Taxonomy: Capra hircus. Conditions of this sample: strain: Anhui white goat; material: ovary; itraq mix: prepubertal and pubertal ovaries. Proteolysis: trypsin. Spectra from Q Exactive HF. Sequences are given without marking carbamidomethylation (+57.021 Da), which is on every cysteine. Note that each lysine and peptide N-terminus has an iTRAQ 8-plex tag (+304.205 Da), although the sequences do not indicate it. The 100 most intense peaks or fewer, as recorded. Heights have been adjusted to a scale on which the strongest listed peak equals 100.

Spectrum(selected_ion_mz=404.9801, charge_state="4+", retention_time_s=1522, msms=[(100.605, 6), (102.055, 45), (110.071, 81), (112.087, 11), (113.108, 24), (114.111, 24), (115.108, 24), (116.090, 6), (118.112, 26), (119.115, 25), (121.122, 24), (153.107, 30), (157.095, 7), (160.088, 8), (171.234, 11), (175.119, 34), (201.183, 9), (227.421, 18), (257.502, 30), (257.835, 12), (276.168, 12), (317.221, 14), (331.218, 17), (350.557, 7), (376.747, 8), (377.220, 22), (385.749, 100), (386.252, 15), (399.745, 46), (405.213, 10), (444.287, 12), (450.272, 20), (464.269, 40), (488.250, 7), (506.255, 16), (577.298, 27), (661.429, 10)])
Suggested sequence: RLSHELAETTR
Conf.: confident, 99%
Modifications: only the fixed ones | Calculated mass: 1615.8949 Da | Precursor error: -2.2 ppm | Explained intensity: 62% | Cleavages seen: 8 of 10 | Residues whose order the peaks leave open: R1-S3
Peaks accounted for:
y1: 175.12
y2: 276.17
y3: 377.22
y4: 506.26
y5: 577.30
b3: 661.43
b3^2: 331.22
b4^2: 399.75
b5^2: 464.27
y4-18: 488.25
E immonium: 102.06
H immonium: 110.07
R-17 immonium: 112.09
reporter ion: 113.11
reporter ion: 114.11
reporter ion: 115.11
reporter ion: 118.11
reporter ion: 119.12
reporter ion: 121.12